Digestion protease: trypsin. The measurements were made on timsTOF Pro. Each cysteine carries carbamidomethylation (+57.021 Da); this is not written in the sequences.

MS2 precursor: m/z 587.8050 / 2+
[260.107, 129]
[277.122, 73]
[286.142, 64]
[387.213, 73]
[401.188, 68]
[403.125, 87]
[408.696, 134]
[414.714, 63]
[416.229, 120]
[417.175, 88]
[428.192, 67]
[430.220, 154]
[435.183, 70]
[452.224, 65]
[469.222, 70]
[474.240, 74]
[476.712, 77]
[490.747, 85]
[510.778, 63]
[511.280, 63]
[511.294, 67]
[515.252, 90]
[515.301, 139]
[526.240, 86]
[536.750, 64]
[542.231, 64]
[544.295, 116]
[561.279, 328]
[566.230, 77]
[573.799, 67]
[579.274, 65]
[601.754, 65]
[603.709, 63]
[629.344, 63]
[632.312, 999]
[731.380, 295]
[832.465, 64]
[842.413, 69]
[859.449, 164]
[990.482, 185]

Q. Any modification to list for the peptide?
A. No reportable modification.

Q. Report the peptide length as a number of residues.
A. 11 residues in total.

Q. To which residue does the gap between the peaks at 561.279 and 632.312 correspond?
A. Gap 71.033: alanine (A), residue mass 71.037.

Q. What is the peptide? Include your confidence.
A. LAMQVASGNQR
Assignment confidence: near certain, 99%
Competing matches: -

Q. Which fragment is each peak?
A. 260.11 MQ internal | 430.22 y8(2+) | 474.24 y4 | 561.28 y5 | 632.31 y6 | 731.38 y7 | 842.41 y8-NH3 | 859.45 y8 | 990.48 y9

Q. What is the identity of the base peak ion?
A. At m/z 632.312 the ion is y6, which denotes the last 6 residues (ASGNQR), charge 1+.

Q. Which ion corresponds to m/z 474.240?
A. m/z 474.240 is due to y4, that is, the last 4 residues (GNQR), charge 1+.

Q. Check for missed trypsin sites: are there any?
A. There are none.